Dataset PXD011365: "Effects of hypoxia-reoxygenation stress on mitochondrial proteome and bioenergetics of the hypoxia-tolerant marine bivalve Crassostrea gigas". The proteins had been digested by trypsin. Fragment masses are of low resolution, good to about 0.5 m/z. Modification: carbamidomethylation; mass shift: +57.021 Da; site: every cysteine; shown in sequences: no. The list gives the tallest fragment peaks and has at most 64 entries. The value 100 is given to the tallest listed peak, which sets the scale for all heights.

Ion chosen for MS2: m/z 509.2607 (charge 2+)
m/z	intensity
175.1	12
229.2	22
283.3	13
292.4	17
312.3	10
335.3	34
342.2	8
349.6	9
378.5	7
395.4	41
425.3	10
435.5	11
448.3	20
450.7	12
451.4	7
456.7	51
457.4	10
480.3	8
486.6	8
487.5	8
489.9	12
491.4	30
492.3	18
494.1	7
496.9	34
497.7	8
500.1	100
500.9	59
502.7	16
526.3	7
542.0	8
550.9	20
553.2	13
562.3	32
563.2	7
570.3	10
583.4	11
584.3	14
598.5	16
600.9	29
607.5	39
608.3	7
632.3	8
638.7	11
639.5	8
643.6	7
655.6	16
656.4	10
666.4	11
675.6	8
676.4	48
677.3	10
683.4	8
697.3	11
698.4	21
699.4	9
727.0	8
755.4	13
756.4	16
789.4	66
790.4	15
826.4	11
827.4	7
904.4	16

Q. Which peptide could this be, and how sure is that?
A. IDLNNLCR (99%)

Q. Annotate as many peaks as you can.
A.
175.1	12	y1
229.2	22	b2
283.3	13	unassigned
292.4	17	unassigned
312.3	10	unassigned
335.3	34	y2
342.2	8	b3
349.6	9	unassigned
378.5	7	unassigned
395.4	41	y6²⁺
425.3	10	unassigned
435.5	11	unassigned
448.3	20	y3
450.7	12	unassigned
451.4	7	unassigned
456.7	51	unassigned
457.4	10	unassigned
480.3	8	unassigned
486.6	8	unassigned
487.5	8	unassigned
489.9	12	unassigned
491.4	30	unassigned
492.3	18	unassigned
494.1	7	unassigned
496.9	34	unassigned
497.7	8	unassigned
500.1	100	p-H2O²⁺
500.9	59	unassigned
502.7	16	unassigned
526.3	7	unassigned
542.0	8	unassigned
550.9	20	unassigned
553.2	13	unassigned
562.3	32	y4
563.2	7	y4+i
570.3	10	b5
583.4	11	unassigned
584.3	14	unassigned
598.5	16	unassigned
600.9	29	unassigned
607.5	39	unassigned
608.3	7	unassigned
632.3	8	unassigned
638.7	11	unassigned
639.5	8	unassigned
643.6	7	unassigned
655.6	16	unassigned
656.4	10	unassigned
666.4	11	b6-NH3
675.6	8	unassigned
676.4	48	y5
677.3	10	y5+i
683.4	8	b6
697.3	11	unassigned
698.4	21	unassigned
699.4	9	unassigned
727.0	8	unassigned
755.4	13	unassigned
756.4	16	unassigned
789.4	66	y6
790.4	15	y6+i
826.4	11	b7-NH3
827.4	7	b7-NH3+i
904.4	16	y7

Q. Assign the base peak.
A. The ion p-H2O²⁺ gives the peak at m/z 500.1; it corresponds to the whole peptide after loss of water.

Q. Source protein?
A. Uncharacterized protein (A0A8W8IP63), residues 1242 to 1249.